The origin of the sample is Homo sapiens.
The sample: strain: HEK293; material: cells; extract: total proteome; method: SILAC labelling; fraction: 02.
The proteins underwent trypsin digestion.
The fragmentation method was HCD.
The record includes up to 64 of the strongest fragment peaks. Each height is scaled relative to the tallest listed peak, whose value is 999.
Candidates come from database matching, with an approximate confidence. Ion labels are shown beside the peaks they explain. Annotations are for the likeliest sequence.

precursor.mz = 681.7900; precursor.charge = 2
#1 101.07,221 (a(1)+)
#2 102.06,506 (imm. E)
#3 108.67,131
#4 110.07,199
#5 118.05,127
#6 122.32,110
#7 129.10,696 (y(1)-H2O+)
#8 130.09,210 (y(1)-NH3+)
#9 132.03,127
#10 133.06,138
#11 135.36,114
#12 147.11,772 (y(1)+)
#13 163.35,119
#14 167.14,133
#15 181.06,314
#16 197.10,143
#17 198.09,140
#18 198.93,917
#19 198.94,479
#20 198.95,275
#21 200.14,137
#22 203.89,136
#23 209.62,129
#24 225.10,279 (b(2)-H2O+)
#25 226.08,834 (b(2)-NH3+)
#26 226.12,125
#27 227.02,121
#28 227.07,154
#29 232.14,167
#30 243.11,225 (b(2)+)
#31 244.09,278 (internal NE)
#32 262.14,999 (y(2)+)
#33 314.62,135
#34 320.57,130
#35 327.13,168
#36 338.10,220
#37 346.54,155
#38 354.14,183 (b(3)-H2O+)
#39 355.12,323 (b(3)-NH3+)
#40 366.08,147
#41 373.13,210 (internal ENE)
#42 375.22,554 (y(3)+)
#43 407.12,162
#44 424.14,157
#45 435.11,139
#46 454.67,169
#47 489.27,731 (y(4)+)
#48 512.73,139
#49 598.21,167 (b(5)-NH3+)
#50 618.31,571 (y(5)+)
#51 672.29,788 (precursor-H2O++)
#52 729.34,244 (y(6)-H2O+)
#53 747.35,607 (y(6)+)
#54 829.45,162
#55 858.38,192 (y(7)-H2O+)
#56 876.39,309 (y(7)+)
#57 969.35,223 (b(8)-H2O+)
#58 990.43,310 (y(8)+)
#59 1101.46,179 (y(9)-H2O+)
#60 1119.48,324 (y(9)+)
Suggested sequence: QNENEEENLDK as its M+1 isotope - 0.65; or Q[Deamidated]NENEEENLDK - 0.20
Protein match: ATP-dependent RNA helicase DDX24 (DDX24, Q9GZR7)
Protein positions: 353-363
Taxon: Homo sapiens
Neutral mass: 1361.565 Da (M+1 peak)